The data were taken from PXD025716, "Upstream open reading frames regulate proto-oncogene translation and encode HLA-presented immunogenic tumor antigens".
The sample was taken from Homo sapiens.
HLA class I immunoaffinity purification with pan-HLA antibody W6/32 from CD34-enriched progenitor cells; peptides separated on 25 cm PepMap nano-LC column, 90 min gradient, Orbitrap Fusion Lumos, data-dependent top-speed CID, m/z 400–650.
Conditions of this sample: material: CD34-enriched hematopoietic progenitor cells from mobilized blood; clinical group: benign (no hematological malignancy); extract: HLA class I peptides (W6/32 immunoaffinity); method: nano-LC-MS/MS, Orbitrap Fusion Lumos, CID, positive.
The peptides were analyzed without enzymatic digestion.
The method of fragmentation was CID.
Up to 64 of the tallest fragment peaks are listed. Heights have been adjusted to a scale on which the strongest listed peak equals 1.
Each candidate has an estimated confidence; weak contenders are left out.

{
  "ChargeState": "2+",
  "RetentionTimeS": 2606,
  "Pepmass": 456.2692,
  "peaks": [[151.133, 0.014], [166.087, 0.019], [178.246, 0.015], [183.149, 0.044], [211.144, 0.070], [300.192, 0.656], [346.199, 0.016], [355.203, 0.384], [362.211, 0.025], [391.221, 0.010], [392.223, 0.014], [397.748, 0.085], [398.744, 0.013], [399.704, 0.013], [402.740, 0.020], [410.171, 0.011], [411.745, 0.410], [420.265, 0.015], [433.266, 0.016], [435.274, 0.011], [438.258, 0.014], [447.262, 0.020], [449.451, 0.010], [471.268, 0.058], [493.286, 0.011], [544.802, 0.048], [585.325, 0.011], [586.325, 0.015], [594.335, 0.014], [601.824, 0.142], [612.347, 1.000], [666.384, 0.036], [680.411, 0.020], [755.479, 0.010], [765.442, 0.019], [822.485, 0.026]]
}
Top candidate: RVADGLPLA
Estimated confidence: high
Mods: none; Monoisotopic mass: 910.5236 Da; Precursor error: +0.3 ppm; Matched intensity: 81%; Backbone bonds with an ion: 4 of 8; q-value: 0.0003; Protein match: Vesicle-trafficking protein SEC22b (SEC22B, O75396); Location: 9-17; Measured neutral mass: 910.524 Da
Interpreted peaks: 183.149 internal LP-CO, 211.144 internal LP, 300.192 y3, 346.199 b7-H2O 2+, 355.203 b7 2+, 402.740 b8-H2O 2+, 411.745 b8 2+, 447.262 precursor-H2O 2+, 585.325 y6, 594.335 b6-H2O, 612.347 b6, 822.485 b8